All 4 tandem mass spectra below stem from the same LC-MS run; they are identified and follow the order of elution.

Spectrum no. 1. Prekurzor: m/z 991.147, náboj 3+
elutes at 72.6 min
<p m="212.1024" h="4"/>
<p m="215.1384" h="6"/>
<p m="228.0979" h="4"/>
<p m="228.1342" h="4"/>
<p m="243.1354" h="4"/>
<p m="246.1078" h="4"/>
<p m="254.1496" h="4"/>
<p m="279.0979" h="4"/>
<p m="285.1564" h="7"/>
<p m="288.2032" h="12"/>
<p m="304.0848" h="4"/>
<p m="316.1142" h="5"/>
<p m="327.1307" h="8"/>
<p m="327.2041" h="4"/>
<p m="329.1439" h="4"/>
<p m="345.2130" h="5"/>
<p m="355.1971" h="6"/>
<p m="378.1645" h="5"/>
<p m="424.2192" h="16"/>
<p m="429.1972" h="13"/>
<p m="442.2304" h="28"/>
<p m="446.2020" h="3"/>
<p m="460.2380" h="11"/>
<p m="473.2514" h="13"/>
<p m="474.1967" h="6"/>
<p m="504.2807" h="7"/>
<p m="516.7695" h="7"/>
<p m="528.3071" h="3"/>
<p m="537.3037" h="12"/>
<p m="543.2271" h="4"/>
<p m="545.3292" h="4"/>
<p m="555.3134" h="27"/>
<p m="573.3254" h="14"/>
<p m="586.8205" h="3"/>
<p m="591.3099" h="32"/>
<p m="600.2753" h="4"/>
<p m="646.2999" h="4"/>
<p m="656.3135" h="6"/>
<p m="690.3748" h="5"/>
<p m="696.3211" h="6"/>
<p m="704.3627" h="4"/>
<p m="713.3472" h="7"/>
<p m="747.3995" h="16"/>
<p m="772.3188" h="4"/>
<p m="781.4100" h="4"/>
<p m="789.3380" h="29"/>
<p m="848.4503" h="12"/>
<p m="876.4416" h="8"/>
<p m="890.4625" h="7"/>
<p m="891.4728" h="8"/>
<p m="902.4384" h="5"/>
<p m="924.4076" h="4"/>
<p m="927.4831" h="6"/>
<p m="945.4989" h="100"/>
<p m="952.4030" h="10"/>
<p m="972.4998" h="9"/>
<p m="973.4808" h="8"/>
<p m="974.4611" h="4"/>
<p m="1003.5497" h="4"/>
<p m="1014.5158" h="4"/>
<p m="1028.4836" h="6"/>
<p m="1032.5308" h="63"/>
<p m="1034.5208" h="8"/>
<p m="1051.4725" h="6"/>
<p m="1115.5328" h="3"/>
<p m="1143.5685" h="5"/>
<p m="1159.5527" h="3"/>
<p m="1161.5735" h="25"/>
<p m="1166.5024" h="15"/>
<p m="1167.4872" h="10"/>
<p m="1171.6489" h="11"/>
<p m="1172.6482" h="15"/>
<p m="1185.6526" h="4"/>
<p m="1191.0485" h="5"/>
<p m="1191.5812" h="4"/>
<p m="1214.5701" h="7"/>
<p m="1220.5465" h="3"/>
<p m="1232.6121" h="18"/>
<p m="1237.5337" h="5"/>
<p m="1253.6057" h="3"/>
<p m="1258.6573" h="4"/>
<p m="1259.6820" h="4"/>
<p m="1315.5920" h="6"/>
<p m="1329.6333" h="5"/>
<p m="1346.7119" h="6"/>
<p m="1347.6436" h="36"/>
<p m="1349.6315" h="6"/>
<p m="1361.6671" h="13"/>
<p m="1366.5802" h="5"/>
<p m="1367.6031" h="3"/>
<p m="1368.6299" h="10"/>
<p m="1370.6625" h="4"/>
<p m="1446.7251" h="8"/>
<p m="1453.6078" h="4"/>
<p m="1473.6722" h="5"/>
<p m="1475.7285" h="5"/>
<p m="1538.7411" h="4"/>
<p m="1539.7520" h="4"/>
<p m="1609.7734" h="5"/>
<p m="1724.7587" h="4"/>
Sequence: TLSSALPNDFSLDYVDAESPTGVSSEIR via the M+1 peak
Chance of being right: 0.98
Also possible: none
Mods: none
Peaks accounted for: y2 at 288.2032 | y4 at 504.2807 | y5 at 591.3099 | y6 at 690.3748 | y7 at 747.3995 | y8 at 848.4503 | y9 at 945.4989 | y9^2 at 473.2514 | y10 at 1032.5308 | y10^2 at 516.7695 | y11 at 1161.5735 | y12 at 1232.6121 | y13 at 1347.6436 | y15 at 1609.7734 | b2 at 215.1384 | b5 at 460.2380 | b6 at 573.3254 | b13 at 1361.6671 | y9-H2O at 927.4831 | y10-H2O at 1014.5158 | y11-H2O at 1143.5685 | y13-H2O at 1329.6333 | y22-NH3^2 at 1191.0485 | b5-H2O at 442.2304 | b6-H2O at 555.3134 | b11-H2O at 1115.5328 | a6 at 545.3292 | internal PN at 212.1024 | internal SSA-H2O at 228.0979 | internal EI at 243.1354 | internal SSA at 246.1078 | internal DY at 279.0979 | internal DAE at 316.1142 | internal PND at 327.1307 | internal PTGV at 355.1971 | internal DYV at 378.1645 | internal PNDF at 474.1967

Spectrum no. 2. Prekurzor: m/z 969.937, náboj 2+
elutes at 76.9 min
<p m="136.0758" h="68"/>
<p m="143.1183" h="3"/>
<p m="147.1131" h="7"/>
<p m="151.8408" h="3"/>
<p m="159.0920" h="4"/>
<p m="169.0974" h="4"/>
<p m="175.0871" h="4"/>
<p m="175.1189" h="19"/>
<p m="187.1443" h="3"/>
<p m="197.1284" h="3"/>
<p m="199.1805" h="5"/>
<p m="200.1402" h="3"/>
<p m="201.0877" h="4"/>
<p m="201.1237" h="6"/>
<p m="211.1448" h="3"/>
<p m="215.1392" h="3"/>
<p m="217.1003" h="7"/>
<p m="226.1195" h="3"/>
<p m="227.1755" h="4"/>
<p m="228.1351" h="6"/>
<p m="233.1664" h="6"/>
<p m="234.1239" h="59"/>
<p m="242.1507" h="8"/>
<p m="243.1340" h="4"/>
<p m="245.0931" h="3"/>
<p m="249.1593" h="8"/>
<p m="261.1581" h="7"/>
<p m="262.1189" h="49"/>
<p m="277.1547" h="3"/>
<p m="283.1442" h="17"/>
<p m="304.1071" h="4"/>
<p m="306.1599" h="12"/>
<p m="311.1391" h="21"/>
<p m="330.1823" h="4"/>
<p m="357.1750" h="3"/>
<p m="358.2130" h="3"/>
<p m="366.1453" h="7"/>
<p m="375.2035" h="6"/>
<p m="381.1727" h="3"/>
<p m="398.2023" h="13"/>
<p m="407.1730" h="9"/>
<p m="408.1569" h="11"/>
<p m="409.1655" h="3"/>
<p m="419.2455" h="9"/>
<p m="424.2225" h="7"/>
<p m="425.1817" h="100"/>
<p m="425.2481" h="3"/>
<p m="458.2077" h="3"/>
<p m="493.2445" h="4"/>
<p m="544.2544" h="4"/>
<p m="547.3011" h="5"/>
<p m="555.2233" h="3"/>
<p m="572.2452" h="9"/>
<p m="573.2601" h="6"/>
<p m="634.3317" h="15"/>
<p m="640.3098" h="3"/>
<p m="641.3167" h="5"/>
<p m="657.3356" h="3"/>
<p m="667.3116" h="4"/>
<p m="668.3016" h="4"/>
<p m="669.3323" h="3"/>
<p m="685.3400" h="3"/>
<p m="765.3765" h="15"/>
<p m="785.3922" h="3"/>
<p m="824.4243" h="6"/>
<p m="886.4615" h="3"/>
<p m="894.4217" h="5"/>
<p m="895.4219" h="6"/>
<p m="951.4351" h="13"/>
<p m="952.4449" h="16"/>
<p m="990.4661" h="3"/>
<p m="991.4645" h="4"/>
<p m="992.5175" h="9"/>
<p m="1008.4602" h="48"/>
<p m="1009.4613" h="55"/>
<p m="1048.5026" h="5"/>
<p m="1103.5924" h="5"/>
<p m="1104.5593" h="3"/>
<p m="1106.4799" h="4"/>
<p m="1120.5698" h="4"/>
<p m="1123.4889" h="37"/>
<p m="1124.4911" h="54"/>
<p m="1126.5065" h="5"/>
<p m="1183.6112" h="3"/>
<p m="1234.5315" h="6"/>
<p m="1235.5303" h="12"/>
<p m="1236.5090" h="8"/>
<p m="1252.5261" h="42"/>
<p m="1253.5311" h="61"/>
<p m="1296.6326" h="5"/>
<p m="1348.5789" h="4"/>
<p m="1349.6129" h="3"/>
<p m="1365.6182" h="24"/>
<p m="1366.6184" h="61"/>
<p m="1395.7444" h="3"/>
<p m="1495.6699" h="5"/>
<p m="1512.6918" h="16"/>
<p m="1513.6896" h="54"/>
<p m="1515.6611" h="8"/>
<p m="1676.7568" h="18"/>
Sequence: DFYFLEDGGEMSQLMR via the M+1 peak
Chance of being right: 0.90
Also possible: none
Mods: none
Peaks accounted for: y1 at 175.1189 | y2 at 306.1599 | y3 at 419.2455 | y4 at 547.3011 | y5 at 634.3317 | y6 at 765.3765 | y7 at 894.4217 | y8 at 951.4351 | y9 at 1008.4602 | y10 at 1123.4889 | y11 at 1252.5261 | y12 at 1365.6182 | y13 at 1512.6918 | y9-H2O at 990.4661 | y10-NH3 at 1106.4799 | y11-H2O at 1234.5315 | y12-NH3 at 1348.5789 | y13-NH3 at 1495.6699 | b2-H2O at 245.0931 | b3-H2O at 408.1569 | b4-H2O at 555.2233 | b5-H2O at 668.3016 | internal YFL at 424.2225 | internal FYF at 458.2077 | immonium Y at 136.0758 | y7+i at 895.4219 | y8+i at 952.4449 | y9-H2O+i at 991.4645 | y9+i at 1009.4613 | y10+i at 1124.4911 | y11-H2O+i at 1235.5303 | y11+i at 1253.5311 | y12+i at 1366.6184 | y13+i at 1513.6896

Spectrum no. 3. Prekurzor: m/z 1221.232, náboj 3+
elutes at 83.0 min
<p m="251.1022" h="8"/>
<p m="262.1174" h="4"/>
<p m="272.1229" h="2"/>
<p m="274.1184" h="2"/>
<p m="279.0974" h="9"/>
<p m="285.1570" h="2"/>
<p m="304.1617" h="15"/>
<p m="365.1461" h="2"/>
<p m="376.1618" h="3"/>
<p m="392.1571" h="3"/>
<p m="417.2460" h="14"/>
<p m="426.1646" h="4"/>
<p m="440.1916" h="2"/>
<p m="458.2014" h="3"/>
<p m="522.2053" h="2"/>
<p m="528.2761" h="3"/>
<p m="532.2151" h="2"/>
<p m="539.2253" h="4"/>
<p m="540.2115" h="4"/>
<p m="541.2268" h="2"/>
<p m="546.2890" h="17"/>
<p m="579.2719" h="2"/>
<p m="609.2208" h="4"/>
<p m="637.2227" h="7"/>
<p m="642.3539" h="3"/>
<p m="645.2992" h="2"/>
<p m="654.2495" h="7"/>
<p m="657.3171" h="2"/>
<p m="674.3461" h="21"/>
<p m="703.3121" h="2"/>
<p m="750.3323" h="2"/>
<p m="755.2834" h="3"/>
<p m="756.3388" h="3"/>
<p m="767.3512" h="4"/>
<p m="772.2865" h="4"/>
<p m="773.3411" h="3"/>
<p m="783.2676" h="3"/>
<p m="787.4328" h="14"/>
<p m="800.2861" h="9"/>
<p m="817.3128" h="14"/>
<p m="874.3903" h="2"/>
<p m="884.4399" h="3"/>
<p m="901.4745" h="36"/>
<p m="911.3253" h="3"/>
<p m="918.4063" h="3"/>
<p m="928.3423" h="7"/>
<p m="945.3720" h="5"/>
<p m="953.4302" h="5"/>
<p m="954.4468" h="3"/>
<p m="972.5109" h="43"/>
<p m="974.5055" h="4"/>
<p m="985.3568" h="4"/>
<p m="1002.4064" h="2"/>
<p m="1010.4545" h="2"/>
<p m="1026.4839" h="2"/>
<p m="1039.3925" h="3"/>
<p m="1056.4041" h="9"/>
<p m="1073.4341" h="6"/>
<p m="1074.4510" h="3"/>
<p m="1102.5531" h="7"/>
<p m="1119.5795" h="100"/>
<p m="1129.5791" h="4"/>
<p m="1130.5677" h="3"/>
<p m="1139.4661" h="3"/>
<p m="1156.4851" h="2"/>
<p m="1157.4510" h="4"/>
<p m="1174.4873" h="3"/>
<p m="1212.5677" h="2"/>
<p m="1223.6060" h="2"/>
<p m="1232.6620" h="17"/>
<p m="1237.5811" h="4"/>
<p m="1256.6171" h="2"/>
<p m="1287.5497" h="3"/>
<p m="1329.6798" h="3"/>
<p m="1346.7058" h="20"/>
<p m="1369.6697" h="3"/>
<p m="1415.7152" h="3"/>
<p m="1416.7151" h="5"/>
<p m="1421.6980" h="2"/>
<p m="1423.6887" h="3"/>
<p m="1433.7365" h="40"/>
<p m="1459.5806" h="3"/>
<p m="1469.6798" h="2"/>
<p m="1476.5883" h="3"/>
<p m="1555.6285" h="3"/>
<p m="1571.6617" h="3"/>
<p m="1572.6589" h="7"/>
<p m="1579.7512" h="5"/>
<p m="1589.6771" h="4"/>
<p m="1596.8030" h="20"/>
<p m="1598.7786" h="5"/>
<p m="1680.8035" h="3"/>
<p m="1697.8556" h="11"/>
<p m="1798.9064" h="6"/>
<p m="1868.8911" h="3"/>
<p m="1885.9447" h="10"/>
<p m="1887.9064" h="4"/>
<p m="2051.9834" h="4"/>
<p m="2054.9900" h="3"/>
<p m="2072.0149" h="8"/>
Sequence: DYFNNYQGATMNGIWSTTYSNIFANLQEIER via the M+1 peak
Chance of being right: 0.99
Also possible: none
Mods: none
Peaks accounted for: y2 at 304.1617 | y3 at 417.2460 | y4 at 546.2890 | y5 at 674.3461 | y6 at 787.4328 | y7 at 901.4745 | y8 at 972.5109 | y9 at 1119.5795 | y10 at 1232.6620 | y11 at 1346.7058 | y12 at 1433.7365 | y13 at 1596.8030 | y14 at 1697.8556 | y15 at 1798.9064 | y16 at 1885.9447 | y17 at 2072.0149 | b2 at 279.0974 | b3 at 426.1646 | b4 at 540.2115 | b5 at 654.2495 | b6 at 817.3128 | b7 at 945.3720 | b8 at 1002.4064 | b9 at 1073.4341 | b10 at 1174.4873 | b13 at 1476.5883 | b14 at 1589.6771 | y4-H2O at 528.2761 | y5-NH3 at 657.3171 | y7-NH3 at 884.4399 | y9-NH3 at 1102.5531 | y11-NH3 at 1329.6798 | y12-H2O at 1415.7152 | y12-NH3 at 1416.7151 | y14-NH3 at 1680.8035 | y16-NH3 at 1868.8911 | y17-NH3 at 2054.9900 | b4-H2O at 522.2053 | b5-NH3 at 637.2227 | b6-NH3 at 800.2861 | b7-NH3 at 928.3423 | b8-NH3 at 985.3568 | b9-NH3 at 1056.4041 | b10-H2O at 1156.4851 | b10-NH3 at 1157.4510 | b14-H2O at 1571.6617 | b14-NH3 at 1572.6589 | a2 at 251.1022 | internal FN at 262.1174 | internal WS at 274.1184 | internal NGI at 285.1570 | internal YSN at 365.1461 | internal FNN at 376.1618 | internal NNY at 392.1571 | internal YFNN at 539.2253

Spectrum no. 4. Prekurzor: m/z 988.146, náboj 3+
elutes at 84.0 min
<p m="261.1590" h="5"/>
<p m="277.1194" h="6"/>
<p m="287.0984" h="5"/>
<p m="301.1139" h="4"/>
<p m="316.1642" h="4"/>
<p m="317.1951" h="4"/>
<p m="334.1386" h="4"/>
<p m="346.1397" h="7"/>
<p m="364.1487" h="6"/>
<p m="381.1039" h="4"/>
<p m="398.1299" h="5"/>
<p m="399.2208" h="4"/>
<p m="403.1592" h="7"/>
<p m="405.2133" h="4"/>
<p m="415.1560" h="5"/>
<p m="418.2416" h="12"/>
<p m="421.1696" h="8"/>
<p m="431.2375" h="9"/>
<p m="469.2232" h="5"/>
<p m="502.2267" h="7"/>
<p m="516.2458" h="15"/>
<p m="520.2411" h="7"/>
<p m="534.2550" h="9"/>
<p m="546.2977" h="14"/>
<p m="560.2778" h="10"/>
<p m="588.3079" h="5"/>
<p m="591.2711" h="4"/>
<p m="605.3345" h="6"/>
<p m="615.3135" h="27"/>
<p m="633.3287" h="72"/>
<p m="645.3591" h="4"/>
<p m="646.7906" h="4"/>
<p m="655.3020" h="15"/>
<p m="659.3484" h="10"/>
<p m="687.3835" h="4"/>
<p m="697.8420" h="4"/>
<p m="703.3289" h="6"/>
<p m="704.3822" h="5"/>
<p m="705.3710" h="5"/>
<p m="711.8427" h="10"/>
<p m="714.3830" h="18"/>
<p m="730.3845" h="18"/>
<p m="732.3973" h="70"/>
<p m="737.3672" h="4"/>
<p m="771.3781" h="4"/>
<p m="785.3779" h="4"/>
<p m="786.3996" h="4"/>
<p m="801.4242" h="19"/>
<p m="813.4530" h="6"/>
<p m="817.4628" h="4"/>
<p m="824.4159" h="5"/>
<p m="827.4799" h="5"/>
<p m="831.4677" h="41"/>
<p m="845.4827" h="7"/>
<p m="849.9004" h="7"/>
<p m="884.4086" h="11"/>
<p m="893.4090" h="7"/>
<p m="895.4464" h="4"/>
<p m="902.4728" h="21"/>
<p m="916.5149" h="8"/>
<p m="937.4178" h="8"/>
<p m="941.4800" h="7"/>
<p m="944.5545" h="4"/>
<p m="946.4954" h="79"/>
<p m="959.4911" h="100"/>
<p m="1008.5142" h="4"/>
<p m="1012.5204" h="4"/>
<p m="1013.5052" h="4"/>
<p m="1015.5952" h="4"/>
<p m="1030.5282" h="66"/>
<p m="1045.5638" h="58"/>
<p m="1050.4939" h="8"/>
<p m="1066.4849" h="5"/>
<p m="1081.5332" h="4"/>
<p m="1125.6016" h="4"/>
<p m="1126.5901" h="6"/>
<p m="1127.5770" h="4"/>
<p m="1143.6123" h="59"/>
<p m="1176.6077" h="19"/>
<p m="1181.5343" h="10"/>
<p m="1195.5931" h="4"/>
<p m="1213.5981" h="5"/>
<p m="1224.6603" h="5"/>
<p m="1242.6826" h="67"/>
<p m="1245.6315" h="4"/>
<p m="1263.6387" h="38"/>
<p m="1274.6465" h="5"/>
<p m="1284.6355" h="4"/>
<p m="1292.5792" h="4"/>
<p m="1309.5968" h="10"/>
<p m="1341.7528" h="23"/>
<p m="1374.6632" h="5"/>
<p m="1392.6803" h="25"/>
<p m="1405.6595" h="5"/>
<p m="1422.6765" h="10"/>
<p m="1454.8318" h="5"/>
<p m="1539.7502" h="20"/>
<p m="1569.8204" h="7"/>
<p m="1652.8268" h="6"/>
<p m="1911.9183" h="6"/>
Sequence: NN(deam)GQASGAVHIMQLFESMVDVVSQGSVR via the M+1 peak
Chance of being right: 0.90
Also possible: none
Mods: deamidation on N2
Peaks accounted for: y4 at 418.2416 | y5 at 546.2977 | y6 at 633.3287 | y7 at 732.3973 | y8 at 831.4677 | y9 at 946.4954 | y10 at 1045.5638 | y11 at 1176.6077 | y12 at 1263.6387 | y13 at 1392.6803 | y14 at 1539.7502 | y15 at 1652.8268 | y17 at 1911.9183 | y19^2 at 1081.5332 | b3 at 287.0984 | b4 at 415.1560 | b10 at 937.4178 | b11 at 1050.4939 | b12 at 1181.5343 | b12^2 at 591.2711 | b13 at 1309.5968 | b13^2 at 655.3020 | b14 at 1422.6765 | b14^2 at 711.8427 | b15^2 at 785.3779 | b16^2 at 849.9004 | b17^2 at 893.4090 | y6-H2O at 615.3135 | y7-H2O at 714.3830 | y8-H2O at 813.4530 | y12-H2O at 1245.6315 | y13-H2O at 1374.6632 | b4-NH3 at 398.1299 | b13-NH3 at 1292.5792 | b13-NH3^2 at 646.7906 | b14-NH3 at 1405.6595 | b14-NH3^2 at 703.3289 | b17-H2O^2 at 884.4086 | internal LF at 261.1590 | internal FE at 277.1194 | internal N(deam)GQ at 301.1139 | internal FES-H2O at 346.1397 | internal FES at 364.1487

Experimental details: The sample was taken from Maribacter sp. MAR_2009_72. Conditions of this sample: strain: MAR_2009_72 (DSM 29384); material: cells; medium: HaHa_100V with 0.3 g/L casamino acids; treatment: galactose; dose: 2 g/L; time: harvest at OD600 0.25. The proteins were cleaved with trypsin. Setup: Q Exactive HF, HCD.